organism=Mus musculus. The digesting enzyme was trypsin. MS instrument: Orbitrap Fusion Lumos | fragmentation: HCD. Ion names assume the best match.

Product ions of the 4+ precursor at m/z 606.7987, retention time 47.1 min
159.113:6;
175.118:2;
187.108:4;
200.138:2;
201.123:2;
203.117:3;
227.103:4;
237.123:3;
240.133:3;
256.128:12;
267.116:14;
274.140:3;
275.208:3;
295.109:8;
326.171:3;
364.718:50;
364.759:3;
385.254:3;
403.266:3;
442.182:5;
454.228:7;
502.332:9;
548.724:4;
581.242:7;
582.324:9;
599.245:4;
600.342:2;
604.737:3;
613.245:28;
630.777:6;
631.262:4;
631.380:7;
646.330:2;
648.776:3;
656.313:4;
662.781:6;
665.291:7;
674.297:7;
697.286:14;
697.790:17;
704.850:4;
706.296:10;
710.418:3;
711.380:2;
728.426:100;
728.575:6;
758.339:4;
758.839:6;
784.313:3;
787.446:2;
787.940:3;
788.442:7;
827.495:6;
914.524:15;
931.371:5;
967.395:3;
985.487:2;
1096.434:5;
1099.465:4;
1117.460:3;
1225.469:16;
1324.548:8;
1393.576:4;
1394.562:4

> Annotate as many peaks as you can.
VS-CO internal (159.113), VS internal (187.108), PE internal (227.103), SVS-H2O internal (256.128), a2 (267.116), SVS internal (274.140), y2 (275.208), b2 (295.109), VPE internal (326.171), y6^2+ (364.718), y3-H2O (385.254), y3 (403.266), b3 (442.182), PEVQ internal (454.228), y4 (502.332), b9^2+ (548.724), PEVQK internal (582.324), y11^2+ (600.342), b10^2+ (613.245), y5 (631.380), b11^2+ (662.781), b12-H2O^2+ (697.286), b12-H2O^2+ iso1 (697.790), b12^2+ (706.296), y6-H2O (710.418), y6 (728.426), y7 (827.495), y8 (914.524), b8 (967.395), b9 (1096.434), b10 (1225.469), b11 (1324.548), b12-H2O (1393.576)

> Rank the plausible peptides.
M[+15.9949]FFASHTEEEVSVSVPEVQKK [99%]